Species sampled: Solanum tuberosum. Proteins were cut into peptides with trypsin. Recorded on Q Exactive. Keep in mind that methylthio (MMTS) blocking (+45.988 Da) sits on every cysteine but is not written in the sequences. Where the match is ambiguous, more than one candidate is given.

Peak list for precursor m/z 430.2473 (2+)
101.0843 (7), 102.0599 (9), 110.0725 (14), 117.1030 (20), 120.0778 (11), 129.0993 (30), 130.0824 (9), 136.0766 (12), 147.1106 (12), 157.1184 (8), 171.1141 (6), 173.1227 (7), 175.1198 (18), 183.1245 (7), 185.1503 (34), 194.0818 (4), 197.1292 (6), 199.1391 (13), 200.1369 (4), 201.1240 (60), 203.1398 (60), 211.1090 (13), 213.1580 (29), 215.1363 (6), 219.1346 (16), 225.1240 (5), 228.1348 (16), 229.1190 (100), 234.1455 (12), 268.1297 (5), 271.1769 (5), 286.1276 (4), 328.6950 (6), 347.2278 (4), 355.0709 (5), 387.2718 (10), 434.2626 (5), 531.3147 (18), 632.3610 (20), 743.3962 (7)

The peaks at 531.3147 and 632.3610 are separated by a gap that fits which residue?
For a gap of 101.0463, the match is threonine (T), with residue mass 101.0477.

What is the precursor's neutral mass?
Subtract 1.00728 from the m/z and multiply the result by 2: 858.480 Da.

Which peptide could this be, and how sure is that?
VQTPSISK
ID confidence: 0.99
Competing matches: none

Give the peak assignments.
{"y(1)": 147.1106, "a(2)": 200.1369, "b(2)-NH3": 211.1090, "b(2)": 228.1348, "y(2)": 234.1455, "y(3)": 347.2278, "y(4)": 434.2626, "y(5)": 531.3147, "y(6)": 632.3610, "y(7)-NH3": 743.3962}